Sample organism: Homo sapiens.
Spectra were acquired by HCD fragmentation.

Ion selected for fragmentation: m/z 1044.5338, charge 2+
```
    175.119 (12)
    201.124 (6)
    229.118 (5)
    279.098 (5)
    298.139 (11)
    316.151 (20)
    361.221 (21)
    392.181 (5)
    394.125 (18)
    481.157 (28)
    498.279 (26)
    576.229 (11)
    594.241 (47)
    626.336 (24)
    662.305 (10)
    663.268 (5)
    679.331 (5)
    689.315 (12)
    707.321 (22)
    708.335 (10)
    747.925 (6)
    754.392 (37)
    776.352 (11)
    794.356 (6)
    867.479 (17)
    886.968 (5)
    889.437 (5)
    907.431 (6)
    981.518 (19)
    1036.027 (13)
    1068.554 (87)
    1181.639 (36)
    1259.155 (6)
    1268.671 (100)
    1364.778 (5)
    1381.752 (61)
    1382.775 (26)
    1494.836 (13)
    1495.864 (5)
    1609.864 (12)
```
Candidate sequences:
1. LSDYDILSLSNIQQHSVR | 90%
Modified residues: none
Chemical formula: C90H146N26O31
Share of listed intensity explained: 89%
Cleavages seen: 15 of 17
Precursor neutral mass: 2087.053 Da
Residues the ladder does not order: L1-S2, S16-V17
Ion assignments:
```
    175.119 (12) y1
    201.124 (6) b2
    229.118 (5) internal-DI
    279.098 (5) internal-DY
    298.139 (11) b3-H2O
    316.151 (20) b3
    361.221 (21) y3
    392.181 (5) internal-YDI
    394.125 (18) internal-DYD
    481.157 (28) internal-SDYD
    498.279 (26) y4
    576.229 (11) b5-H2O
    594.241 (47) b5
    626.336 (24) y5
    662.305 (10) unassigned
    663.268 (5) unassigned
    679.331 (5) a6
    689.315 (12) b6-H2O
    707.321 (22) b6
    708.335 (10) unassigned
    747.925 (6) y13(2+)
    754.392 (37) y6
    776.352 (11) unassigned
    794.356 (6) unassigned
    867.479 (17) y7
    886.968 (5) y15(2+)
    889.437 (5) b8-H2O
    907.431 (6) b8
    981.518 (19) y8
    1036.027 (13) parent-NH3(2+)
    1068.554 (87) y9
    1181.639 (36) y10
    1259.155 (6) unassigned
    1268.671 (100) y11
    1364.778 (5) unassigned
    1381.752 (61) y12
    1382.775 (26) unassigned
    1494.836 (13) y13
    1495.864 (5) unassigned
    1609.864 (12) y14
```